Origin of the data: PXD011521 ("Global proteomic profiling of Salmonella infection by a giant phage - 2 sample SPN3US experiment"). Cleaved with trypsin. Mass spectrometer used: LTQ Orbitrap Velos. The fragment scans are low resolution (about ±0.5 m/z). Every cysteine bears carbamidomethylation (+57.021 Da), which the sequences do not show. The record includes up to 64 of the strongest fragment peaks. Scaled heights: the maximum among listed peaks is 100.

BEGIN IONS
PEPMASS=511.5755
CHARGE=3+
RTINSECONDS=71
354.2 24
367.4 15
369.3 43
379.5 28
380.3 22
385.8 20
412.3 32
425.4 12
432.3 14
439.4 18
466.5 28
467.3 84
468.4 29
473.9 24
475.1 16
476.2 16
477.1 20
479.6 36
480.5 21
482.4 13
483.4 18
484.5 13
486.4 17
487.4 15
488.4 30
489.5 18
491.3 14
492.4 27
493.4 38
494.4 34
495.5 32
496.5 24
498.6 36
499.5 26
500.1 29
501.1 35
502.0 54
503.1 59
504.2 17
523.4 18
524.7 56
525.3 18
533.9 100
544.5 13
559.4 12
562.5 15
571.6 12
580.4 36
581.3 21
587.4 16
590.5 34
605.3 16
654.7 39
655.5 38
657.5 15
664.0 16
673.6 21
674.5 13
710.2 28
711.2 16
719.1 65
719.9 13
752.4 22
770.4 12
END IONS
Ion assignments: {"y3 +GFR": 379.5, "y4 +S": 466.5, "y5 +G": 523.4, "y6 +G": 580.4, "y8 +TA": 752.4, "y9++ +A": 412.3, "y11++ +GW": 533.9, "y12++ +L": 590.5, "b4": 354.2, "b5 +L": 467.3, "b5 isotope": 468.4}
Plausible peptides:
* (-17.03)-QGNALGWATAGGSGFR | 0.99
Elemental formula: C67H97N21O21
Mass error: -7.9 ppm
Intensity explained: 25%
Bonds covered: 8 of 15
Order not fixed by the main ion series: Q1-A4, G6-W7, T9-A10, G14-R16